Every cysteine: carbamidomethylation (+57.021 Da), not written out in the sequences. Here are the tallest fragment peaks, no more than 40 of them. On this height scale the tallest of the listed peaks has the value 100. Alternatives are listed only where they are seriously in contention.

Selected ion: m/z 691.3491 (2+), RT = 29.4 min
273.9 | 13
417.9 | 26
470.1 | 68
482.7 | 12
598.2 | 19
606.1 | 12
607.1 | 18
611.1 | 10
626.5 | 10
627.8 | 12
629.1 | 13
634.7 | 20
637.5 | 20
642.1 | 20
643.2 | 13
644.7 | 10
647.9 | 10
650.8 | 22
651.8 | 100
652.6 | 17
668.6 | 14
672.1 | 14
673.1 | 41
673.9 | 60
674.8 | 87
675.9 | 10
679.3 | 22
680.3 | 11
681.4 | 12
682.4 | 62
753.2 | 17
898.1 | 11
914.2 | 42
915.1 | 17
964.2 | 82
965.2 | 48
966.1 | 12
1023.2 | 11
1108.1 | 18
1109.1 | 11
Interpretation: ICGSPGGPPVTSPR
Conf.: 90%
PTMs: only the fixed ones | Formula: C58H96N18O19S | Backbone bonds with an ion: 5 of 13 | Measured neutral mass: 1380.684 Da
Identified fragments:
- 273.9: b2
- 417.9: b4
- 482.7: y10^2
- 611.1: b7-H2O
- 629.1: b7
- 634.7: y13^2
- 682.4: prec-H2O^2
- 753.2: y7
- 964.2: y10
- 965.2: y10 M+1
- 1023.2: b11

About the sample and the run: The sample was digested using trypsin. Dissociation method: CID. Fragment tolerance: 0.5 m/z.